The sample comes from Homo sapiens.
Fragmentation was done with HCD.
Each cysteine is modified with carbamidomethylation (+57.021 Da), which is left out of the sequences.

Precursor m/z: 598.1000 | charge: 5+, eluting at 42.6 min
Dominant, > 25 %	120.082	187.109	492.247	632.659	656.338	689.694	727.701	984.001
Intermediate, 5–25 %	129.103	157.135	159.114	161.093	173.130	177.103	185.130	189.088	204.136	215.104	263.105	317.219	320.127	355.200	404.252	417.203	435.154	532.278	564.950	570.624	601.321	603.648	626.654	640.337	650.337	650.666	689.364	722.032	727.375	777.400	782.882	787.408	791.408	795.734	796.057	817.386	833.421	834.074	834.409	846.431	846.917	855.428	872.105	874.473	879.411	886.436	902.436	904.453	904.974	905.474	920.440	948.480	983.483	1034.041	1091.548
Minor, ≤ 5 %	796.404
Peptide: IATSLDGFDVASVQQQRQEQSYFVRL via the M+1 peak
Match confidence: fairly confident
Modifications: none
Chemical formula: C131H205N37O43
Monoisotopic mass: 2984.4992 Da
Cleavages seen: 11 of 25
From protein: Perilipin-3 (PLIN3, O60664)
Residues: 214-239
Fragment ions: F immonium at 120.082 | a2+ at 157.135 | b2+ at 185.130 | b4-H2O+ at 355.200 | y13+++ at 570.624 | b6+ at 601.321 | y14+++ at 603.648 | y15+++ at 632.659 | b7-H2O+ at 640.337 | y16+++ at 656.338 | y17+++ at 689.364 | y17+++ M+1 at 689.694 | y11++ at 727.375 | y18+++ at 727.701 | y12-NH3++ at 782.882 | b8-H2O+ at 787.408 | y12++ at 791.408 | y20+++ at 795.734 | y21+++ at 834.074 | y21+++ M+1 at 834.409 | y13-H2O++ at 846.431 | y13-NH3++ at 846.917 | y13++ at 855.428 | b9-H2O+ at 902.436 | y14++ at 904.974 | y14++ M+1 at 905.474 | b9+ at 920.440 | y15++ at 948.480 | y16++ at 984.001